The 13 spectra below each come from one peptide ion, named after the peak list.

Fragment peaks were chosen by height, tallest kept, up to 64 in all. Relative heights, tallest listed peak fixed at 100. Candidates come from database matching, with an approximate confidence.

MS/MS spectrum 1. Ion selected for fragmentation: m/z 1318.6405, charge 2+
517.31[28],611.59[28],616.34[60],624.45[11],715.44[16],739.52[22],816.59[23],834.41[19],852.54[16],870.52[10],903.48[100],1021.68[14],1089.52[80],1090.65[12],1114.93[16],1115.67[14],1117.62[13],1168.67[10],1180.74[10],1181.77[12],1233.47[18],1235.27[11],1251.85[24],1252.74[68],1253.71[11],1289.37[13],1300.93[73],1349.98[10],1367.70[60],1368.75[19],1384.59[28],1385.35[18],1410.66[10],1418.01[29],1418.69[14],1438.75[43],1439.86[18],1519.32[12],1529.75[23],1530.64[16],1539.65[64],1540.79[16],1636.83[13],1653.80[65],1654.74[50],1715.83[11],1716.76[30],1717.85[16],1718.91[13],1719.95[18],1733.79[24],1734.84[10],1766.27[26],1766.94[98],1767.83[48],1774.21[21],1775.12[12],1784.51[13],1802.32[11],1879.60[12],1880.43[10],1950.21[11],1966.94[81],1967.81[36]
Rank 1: GPEESGISILNTADYWSTVVGDVAR, probability 99%
Fragment assignments: y_5 = 517.31 | y_6 = 616.34 | y_7 = 715.44 | y_8 = 816.59 | b_9-H2O = 852.54 | b_9 = 870.52 | y_9 = 903.48 | y_10 = 1089.52 | y_10 M+1 = 1090.65 | y_11 = 1252.74 | y_11 M+1 = 1253.71 | y_12 = 1367.70 | y_12 M+1 = 1368.75 | b_14 = 1384.59 | y_13 = 1438.75 | y_13 M+1 = 1439.86 | b_15-H2O = 1529.75 | b_15-H2O M+1 = 1530.64 | y_14 = 1539.65 | y_14 M+1 = 1540.79 | y_15-NH3 = 1636.83 | y_15 = 1653.80 | y_15 M+1 = 1654.74 | b_16-H2O = 1715.83 | b_16-NH3 = 1716.76 | b_16-NH3 M+1 = 1717.85 | b_16 = 1733.79 | b_16 M+1 = 1734.84 | y_16 = 1766.94 | y_16 M+1 = 1767.83 | y_18 = 1966.94 | y_18 M+1 = 1967.81

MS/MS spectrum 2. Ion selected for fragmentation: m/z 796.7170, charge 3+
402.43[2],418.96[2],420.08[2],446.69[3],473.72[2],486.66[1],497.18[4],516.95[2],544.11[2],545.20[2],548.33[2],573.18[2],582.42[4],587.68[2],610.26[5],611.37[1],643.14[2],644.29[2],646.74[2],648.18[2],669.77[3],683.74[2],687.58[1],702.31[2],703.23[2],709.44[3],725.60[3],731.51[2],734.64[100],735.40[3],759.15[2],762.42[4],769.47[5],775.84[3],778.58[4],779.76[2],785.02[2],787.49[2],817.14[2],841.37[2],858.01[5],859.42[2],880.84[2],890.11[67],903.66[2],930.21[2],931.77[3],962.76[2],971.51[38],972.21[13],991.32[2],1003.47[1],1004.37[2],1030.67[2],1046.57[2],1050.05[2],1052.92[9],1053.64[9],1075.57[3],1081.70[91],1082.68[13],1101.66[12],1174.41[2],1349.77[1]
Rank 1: LIGYYPTYM[Oxidation]RPPYFDYNAK, probability 90%
Fragment assignments: y_11 2+ = 709.44 | b_12 2+ = 734.64 | y_13 2+ = 841.37 | y_14 2+ or b_14 2+ = 890.11 | b_8 or y_15 2+ = 971.51 | y_16 2+ = 1052.92 | y_17 2+ = 1081.70

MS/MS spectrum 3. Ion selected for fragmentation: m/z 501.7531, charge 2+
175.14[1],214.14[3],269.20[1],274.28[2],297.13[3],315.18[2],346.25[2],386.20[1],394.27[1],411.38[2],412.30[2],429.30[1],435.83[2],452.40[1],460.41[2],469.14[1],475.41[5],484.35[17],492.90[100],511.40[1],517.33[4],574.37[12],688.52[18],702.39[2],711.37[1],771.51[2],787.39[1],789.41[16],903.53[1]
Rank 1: GGTVNGGGEVR, probability 99%
Fragment assignments: y_2 = 274.28 | b_4-H2O = 297.13 | b_4 = 315.18 | b_5-H2O = 411.38 | b_5 = 429.30 | y_9-H2O 2+ = 435.83 | y_4 = 460.41 | precursor-H2O 2+ = 492.90 | y_5 = 517.33 | y_6 = 574.37 | y_7 = 688.52 | b_9-H2O = 711.37

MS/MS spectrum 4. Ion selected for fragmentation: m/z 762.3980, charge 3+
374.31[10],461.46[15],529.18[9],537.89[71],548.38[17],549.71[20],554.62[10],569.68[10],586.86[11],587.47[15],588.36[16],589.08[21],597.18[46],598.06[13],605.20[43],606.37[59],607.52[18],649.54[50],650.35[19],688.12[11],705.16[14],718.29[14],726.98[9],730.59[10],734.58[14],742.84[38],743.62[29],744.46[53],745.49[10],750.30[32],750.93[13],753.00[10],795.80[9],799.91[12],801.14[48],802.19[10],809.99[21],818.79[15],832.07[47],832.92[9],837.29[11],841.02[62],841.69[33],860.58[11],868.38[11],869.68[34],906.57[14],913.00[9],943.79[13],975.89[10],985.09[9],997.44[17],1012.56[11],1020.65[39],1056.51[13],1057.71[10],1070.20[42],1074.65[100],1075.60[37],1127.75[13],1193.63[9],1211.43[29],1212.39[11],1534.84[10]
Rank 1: GNSC[Carbamidomethyl]SVPVPVTIPAGTVTSSGAVK, probability 90%
Fragment assignments: y_4 = 374.31 | y_5 = 461.46 | y_12 2+ = 537.89 | y_6 = 548.38 | b_6 = 605.20 | b_12 2+ = 606.37 | y_7 = 649.54 | y_7 M+1 = 650.35 | y_16 2+ = 742.84 | b_8 = 801.14 | b_8 M+1 = 802.19 | b_17-H2O 2+ = 809.99 | b_17 2+ = 818.79 | y_18 2+ = 841.02 | b_18-H2O 2+ = 860.58 | b_18 2+ = 869.68 | y_10 = 906.57 | b_19 2+ = 913.00 | b_21 2+ = 985.09 | b_10 = 997.44 | b_22 2+ = 1020.65 | b_23 2+ = 1070.20 | y_12 = 1074.65 | y_12 M+1 = 1075.60 | b_12-H2O = 1193.63 | b_12 = 1211.43 | b_12 M+1 = 1212.39

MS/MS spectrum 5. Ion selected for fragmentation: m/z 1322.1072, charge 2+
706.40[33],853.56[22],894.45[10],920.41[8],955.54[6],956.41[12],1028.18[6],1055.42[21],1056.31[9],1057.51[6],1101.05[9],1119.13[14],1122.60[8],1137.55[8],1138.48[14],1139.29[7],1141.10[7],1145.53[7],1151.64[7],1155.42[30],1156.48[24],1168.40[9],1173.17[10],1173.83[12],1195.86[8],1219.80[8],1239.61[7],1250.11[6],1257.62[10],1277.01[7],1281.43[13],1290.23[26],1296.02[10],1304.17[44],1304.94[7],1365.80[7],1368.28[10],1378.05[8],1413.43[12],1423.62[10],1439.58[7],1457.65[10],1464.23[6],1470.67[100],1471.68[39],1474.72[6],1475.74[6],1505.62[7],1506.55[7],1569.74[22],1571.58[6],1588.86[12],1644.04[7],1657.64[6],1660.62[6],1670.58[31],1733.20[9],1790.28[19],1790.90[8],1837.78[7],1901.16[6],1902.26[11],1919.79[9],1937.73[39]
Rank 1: M[Oxidation]SSWTNSYTVGSSALSDFPMAIFK, probability 90%
Fragment assignments: y_6 = 706.40 | y_7 = 853.56 | b_8-NH3 = 956.41 | y_9 = 1055.42 | a_10 = 1145.53 | y_10-NH3 = 1151.64 | b_10-H2O = 1155.42 | y_10 = 1168.40 | b_10 = 1173.17 | y_11 = 1239.61 | y_13 = 1413.43 | b_14-H2O = 1457.65 | y_14 = 1470.67 | y_14 M+1 = 1471.68 | y_15 = 1569.74 | b_15-NH3 = 1571.58 | b_15 = 1588.86 | b_16-H2O = 1657.64 | y_16 = 1670.58 | b_17 = 1790.90 | b_18-H2O = 1919.79 | b_18 = 1937.73

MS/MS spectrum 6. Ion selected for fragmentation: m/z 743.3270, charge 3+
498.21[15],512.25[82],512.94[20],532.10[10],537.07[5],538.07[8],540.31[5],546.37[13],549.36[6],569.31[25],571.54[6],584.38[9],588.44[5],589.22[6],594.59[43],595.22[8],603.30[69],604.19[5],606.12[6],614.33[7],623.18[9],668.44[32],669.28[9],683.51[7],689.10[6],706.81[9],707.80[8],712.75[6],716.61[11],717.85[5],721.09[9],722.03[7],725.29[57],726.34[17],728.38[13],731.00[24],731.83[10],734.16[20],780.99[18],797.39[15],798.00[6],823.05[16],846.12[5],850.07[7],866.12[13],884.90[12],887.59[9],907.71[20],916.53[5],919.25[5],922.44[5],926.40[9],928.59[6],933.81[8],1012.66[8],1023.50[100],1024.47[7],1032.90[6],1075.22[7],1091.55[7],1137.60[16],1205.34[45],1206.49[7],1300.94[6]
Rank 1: ADIHM[Oxidation]PSC[Carbamidomethyl]YNPEEGLTSYK, probability 99%
Fragment assignments: y_4 = 498.21 | y_9 2+ = 512.25 | b_9 2+ = 546.37 | y_10 2+ = 569.31 | b_5 = 584.38 | b_10 2+ = 603.30 | y_6 = 668.44 | y_6 M+1 = 669.28 | b_12 2+ = 716.61 | y_12 2+ = 731.00 | b_13 2+ = 780.99 | y_7 = 797.39 | y_14 2+ = 823.05 | b_15 2+ = 866.12 | y_15-H2O 2+ = 887.59 | b_16 2+ = 916.53 | y_8 = 926.40 | y_9 = 1023.50 | y_9 M+1 = 1024.47 | b_9 = 1091.55 | y_10 = 1137.60 | b_10 = 1205.34 | b_10 M+1 = 1206.49

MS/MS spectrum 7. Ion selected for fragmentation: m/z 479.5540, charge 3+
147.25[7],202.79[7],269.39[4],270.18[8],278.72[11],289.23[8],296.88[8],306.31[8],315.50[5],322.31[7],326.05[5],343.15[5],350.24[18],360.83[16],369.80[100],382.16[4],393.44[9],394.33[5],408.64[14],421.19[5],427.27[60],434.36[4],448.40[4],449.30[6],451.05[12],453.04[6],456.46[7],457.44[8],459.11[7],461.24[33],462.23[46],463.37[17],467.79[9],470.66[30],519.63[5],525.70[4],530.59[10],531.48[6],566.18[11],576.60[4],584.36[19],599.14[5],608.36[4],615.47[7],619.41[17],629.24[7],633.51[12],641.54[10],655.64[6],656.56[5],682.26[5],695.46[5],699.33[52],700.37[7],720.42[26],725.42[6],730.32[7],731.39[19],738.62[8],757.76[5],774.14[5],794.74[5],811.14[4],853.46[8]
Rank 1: VQQEVDPDGM[Oxidation]FR, probability 90%
Fragment assignments: y_2 = 322.31 | b_6 2+ = 350.24 | y_6-H2O 2+ = 360.83 | y_6 2+ = 369.80 | y_7 2+ = 427.27 | y_8-H2O 2+ = 467.79 | b_5 = 584.36 | y_5 = 641.54 | b_6 = 699.33 | b_6 M+1 = 700.37 | y_7 = 853.46

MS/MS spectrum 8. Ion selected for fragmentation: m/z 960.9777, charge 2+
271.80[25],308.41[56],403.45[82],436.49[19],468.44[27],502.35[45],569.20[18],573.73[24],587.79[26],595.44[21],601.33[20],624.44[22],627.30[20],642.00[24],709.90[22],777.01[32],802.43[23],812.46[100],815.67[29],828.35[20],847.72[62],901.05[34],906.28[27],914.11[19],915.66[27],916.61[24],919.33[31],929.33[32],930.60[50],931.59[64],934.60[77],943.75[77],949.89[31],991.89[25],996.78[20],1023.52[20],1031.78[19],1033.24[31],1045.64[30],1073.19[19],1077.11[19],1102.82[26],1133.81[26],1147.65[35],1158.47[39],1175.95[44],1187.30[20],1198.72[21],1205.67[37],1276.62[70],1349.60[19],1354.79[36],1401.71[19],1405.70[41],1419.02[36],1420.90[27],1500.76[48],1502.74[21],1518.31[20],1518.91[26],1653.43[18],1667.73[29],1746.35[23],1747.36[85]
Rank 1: ILAAFEAC[Carbamidomethyl]NDGGTVVLDR, probability 99%
Fragment assignments: y_3 = 403.45 | y_4 = 502.35 | y_5 = 601.33 | b_6-H2O = 627.30 | y_14 2+ = 777.01 | y_15 2+ = 812.46 | y_9 = 931.59 | y_10 = 1045.64 | y_11 = 1205.67 | y_12 = 1276.62 | b_14-H2O = 1401.71 | y_13 = 1405.70 | b_15-H2O = 1500.76 | b_15 = 1518.91

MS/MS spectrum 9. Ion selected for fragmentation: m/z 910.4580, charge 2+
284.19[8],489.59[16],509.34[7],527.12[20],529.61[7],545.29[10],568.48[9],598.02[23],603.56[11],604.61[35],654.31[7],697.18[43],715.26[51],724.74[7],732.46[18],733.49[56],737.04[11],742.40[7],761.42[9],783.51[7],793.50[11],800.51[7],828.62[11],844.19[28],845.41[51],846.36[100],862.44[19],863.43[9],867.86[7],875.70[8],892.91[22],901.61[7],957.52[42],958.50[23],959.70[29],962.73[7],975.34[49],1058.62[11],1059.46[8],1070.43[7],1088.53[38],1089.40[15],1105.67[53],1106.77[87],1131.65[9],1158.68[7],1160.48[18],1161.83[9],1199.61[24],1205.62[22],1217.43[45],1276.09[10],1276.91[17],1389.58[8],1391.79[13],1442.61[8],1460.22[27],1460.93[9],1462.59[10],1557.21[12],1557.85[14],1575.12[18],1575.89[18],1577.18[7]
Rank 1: EGGDADAVFILENGATLK, probability 99%
Fragment assignments: b_6-H2O = 527.12 | b_6 = 545.29 | b_7-H2O = 598.02 | b_8-H2O = 697.18 | b_8 = 715.26 | y_7 = 732.46 | b_9-H2O = 844.19 | y_8 = 845.41 | y_17 2+ = 846.36 | b_9 = 862.44 | b_9 M+1 = 863.43 | precursor-H2O 2+ = 901.61 | b_10-H2O = 957.52 | b_10 = 975.34 | b_11-H2O = 1070.43 | b_11 = 1088.53 | b_11 M+1 = 1089.40 | y_10 = 1105.67 | b_12-H2O = 1199.61 | b_12 = 1217.43 | b_15-NH3 = 1442.61

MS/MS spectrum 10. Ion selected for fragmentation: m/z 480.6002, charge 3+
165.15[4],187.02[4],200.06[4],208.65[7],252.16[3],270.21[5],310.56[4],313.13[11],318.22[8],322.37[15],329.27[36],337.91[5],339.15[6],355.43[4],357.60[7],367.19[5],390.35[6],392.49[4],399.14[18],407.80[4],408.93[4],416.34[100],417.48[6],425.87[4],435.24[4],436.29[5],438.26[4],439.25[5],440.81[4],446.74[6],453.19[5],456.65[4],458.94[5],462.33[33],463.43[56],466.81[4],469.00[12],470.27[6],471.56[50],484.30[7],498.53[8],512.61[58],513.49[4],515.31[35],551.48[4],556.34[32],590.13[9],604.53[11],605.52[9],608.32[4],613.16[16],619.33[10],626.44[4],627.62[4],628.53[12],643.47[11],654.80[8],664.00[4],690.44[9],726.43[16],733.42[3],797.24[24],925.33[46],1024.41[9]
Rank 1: LAGLEELAQVSPGR, probability 99%
Fragment assignments: y_6 2+ = 322.37 | y_3 = 329.27 | b_8 2+ or y_4-NH3 = 399.14 | y_4 = 416.34 | y_4 M+1 = 417.48 | b_9 2+ = 463.43 | b_5 = 484.30 | b_10 2+ = 512.61 | y_5 = 515.31 | b_11 2+ = 556.34 | b_6 = 613.16 | y_12-H2O 2+ = 619.33 | y_12 2+ = 628.53 | y_6 = 643.47 | y_13 2+ = 664.00 | b_7 = 726.43 | b_8 = 797.24 | b_9 = 925.33 | b_10 = 1024.41

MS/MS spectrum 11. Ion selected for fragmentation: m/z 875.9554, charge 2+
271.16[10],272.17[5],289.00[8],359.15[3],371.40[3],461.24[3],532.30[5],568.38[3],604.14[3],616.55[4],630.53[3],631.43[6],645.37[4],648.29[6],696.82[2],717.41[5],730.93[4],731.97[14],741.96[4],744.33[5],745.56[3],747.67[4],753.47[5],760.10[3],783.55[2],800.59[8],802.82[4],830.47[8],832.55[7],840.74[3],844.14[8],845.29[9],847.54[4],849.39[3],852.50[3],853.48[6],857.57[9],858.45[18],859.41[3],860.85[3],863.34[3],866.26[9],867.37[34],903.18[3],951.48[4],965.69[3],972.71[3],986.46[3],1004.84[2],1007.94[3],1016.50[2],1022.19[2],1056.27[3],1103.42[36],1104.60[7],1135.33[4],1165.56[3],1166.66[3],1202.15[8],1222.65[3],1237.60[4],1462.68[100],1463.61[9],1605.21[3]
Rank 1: C[Carbamidomethyl]KPYVSSEALQELVK, probability 99%
Fragment assignments: b_2-H2O = 271.16 | b_2 = 289.00 | y_3 = 359.15 | b_4-NH3 = 532.30 | b_5 = 648.29 | b_6-H2O = 717.41 | y_13 2+ = 731.97 | y_7 = 800.59 | b_8 = 951.48 | y_9 = 1016.50 | b_9 = 1022.19 | y_10 = 1103.42 | y_10 M+1 = 1104.60 | b_10 = 1135.33 | y_13 = 1462.68 | y_13 M+1 = 1463.61

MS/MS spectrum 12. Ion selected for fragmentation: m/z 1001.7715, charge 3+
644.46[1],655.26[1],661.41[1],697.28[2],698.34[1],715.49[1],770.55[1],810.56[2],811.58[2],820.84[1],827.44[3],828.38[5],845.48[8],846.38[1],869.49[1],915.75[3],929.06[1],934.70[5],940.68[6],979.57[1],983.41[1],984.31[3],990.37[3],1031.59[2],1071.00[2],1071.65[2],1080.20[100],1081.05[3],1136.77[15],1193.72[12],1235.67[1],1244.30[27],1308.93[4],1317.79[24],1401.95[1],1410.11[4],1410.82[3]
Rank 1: AIGQFTNIPYEETAC[Carbamidomethyl]GYAC[Carbamidomethyl]SDHASANR, probability 90%
From protein: Peptide hydrolase (BN1708_010051, A0A0G4KMW6)
Fragment assignments: b_8-H2O = 827.44 | b_8-NH3 = 828.38 | b_8 = 845.48 | b_8 M+1 = 846.38 | y_19 2+ = 1080.20 | y_20 2+ = 1136.77 | y_21 2+ = 1193.72 | y_22 2+ = 1244.30 | y_23 2+ = 1317.79 | y_25 2+ = 1410.11

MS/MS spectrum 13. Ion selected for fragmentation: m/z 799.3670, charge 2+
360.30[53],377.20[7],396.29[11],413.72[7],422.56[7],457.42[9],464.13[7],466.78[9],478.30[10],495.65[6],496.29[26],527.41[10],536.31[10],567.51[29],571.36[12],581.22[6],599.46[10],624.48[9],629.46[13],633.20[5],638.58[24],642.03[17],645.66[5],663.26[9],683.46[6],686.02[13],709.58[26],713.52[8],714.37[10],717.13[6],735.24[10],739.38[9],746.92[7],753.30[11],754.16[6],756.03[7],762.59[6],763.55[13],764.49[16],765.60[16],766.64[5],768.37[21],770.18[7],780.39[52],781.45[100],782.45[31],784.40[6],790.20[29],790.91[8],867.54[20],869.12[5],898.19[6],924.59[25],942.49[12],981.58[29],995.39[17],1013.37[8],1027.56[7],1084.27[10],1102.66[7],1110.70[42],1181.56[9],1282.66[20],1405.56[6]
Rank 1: WETAEGGSAAAAGTYR, probability 99%
Fragment assignments: y_4-H2O = 478.30 | y_4 = 496.29 | y_5 = 567.51 | b_5-H2O = 599.46 | y_6 = 638.58 | y_14 2+ = 642.03 | y_7 = 709.58 | b_7-H2O = 713.52 | y_8-H2O = 762.59 | y_8-NH3 = 763.55 | y_8 = 780.39 | y_9 = 867.54 | y_10 = 924.59 | b_10-H2O = 942.49 | y_11 = 981.58 | b_11-H2O = 1013.37 | b_12 = 1102.66 | y_12 = 1110.70 | y_13 = 1181.56 | y_14 = 1282.66 | b_15-H2O = 1405.56

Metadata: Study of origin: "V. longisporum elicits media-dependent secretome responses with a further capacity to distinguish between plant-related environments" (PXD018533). The sample was taken from Verticillium longisporum. Supernatant proteins precipitated with TCA/acetone, separated by 12% SDS-PAGE, lanes cut into ten slices, in-gel trypsin digestion; C18 PepMap nano-LC with LTQ Velos Pro MS/MS; Proteome Discoverer Sequest/Mascot search, spectral counting. Peptides were generated by digestion with trypsin. How were the spectra acquired? On LTQ Orbitrap Velos, using CID. Fragment m/z values are accurate only to about 0.5.